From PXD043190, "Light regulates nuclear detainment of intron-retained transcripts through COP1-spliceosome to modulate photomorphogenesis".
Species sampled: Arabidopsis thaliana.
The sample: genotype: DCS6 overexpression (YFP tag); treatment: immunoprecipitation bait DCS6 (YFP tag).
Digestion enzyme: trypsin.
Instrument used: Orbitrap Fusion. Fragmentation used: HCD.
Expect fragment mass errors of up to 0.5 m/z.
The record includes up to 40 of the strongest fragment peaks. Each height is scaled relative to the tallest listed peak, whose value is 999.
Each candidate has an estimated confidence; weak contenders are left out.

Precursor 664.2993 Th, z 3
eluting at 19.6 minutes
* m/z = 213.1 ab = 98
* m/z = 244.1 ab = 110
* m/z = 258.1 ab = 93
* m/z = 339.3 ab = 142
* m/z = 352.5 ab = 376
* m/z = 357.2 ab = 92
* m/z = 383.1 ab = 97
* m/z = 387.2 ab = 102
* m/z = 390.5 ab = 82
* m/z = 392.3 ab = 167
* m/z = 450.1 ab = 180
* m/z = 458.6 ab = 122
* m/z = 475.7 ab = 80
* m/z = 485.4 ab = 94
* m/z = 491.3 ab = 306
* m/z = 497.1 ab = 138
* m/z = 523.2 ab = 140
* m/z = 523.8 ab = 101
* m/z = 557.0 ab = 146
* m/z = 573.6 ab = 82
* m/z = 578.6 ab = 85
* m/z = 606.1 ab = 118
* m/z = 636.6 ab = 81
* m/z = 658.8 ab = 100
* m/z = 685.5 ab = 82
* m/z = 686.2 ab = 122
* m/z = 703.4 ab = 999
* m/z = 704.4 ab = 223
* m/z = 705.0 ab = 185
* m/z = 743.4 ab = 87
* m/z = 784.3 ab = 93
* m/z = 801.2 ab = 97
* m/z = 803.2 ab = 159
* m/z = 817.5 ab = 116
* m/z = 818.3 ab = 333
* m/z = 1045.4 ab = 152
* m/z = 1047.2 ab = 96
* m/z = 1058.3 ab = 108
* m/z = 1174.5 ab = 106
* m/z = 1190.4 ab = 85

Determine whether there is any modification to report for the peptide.
Modifications to report: none.

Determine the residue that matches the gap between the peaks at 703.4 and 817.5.
Observed difference: 114.1. Matching residue: asparagine (N). Residue mass: 114.0.

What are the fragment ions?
{"y4": 491.3, "y5": 606.1, "y6": 703.4, "y6 2+": 352.5, "y7": 817.5, "y10": 1190.4, "y14 2+": 818.3, "b2": 244.1, "b3": 357.2, "b4": 485.4, "b8 2+": 458.6, "b9": 1045.4, "b9 2+": 523.2, "b10": 1174.5, "y2-H2O": 258.1, "b3-H2O": 339.3, "b7-NH3": 784.3, "b10 3+ or b7-H2O 2+": 392.3, "b7 or b14 2+": 801.2, "y6 isotope": 704.4}

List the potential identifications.
KDLKDNSDEENPDTNEK
Conf.: secure

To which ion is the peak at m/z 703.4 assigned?
The signal at m/z 703.4 is annotated y6: the last 6 residues (PDTNEK), charge 1+.

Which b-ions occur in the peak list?
b2, b3, b4, b8, b9 and b10.